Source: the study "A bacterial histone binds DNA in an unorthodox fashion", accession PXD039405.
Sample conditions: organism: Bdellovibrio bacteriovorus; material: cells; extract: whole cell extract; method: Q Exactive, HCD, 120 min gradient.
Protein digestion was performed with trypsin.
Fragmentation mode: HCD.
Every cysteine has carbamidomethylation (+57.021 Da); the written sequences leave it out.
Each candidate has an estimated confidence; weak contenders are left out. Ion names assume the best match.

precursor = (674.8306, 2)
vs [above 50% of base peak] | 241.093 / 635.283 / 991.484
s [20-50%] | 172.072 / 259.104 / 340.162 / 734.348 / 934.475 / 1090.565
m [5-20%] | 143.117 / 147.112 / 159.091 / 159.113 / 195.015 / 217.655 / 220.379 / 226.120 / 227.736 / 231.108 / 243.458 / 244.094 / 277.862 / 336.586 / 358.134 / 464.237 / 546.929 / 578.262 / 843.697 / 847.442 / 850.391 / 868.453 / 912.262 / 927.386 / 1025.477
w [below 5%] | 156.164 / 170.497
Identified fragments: 147.11: y1, 578.26: y5, 635.28: y6, 734.35: y7, 847.44: y8, 934.48: y9, 991.48: y10, 1090.57: y11, 172.07: b2, 259.10: b3, 241.09: b3-H2O, 340.16: b4-H2O, 231.11: a3, 358.13: internal-GDNA
Peptide matches:
- NGSVGSLVGDNAMK (99%)
Modified residues: none | Chemical formula: C54H93N17O21S | Error: +1.0 ppm | Explained intensity: 76% | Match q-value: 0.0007 | Measured neutral mass: 1347.647 Da | Order not shown by the fragments: N1-G2, D10-M13